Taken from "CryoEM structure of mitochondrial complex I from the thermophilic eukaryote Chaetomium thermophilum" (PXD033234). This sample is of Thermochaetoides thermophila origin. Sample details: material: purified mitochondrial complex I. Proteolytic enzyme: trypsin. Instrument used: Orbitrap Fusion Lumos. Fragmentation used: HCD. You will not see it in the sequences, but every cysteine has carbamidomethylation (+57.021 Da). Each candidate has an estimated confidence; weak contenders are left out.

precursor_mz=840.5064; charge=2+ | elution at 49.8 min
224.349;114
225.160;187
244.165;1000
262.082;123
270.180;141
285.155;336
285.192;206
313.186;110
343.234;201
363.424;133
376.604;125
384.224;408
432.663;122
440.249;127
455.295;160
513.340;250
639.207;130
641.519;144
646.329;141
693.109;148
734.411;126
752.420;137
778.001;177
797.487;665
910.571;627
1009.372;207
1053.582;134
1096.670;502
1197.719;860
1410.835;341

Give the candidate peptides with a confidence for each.
- AVVGGVTSVLGNIGLVPK 99%

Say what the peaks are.
244.165 [y2], 343.234 [y3], 513.340 [y5], 797.487 [y8], 910.571 [y9], 1096.670 [y11], 1197.719 [y12], 1410.835 [y15], 270.180 [b3], 384.224 [b5], 285.155 [int LGN], 313.186 [int VVGG]

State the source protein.
Putative phosphoinositide binding protein (CTHT_0051170, G0SDB4, Chaetomium thermophilum), residues 724 to 741.

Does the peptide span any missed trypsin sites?
No missed cleavages.

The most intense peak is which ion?
The annotation at m/z 244.165 is y2, which stands for the last 2 residues (PK), charge 1+.

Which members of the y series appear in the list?
y2, y3, y5, y8, y9, y11, y12 and y15.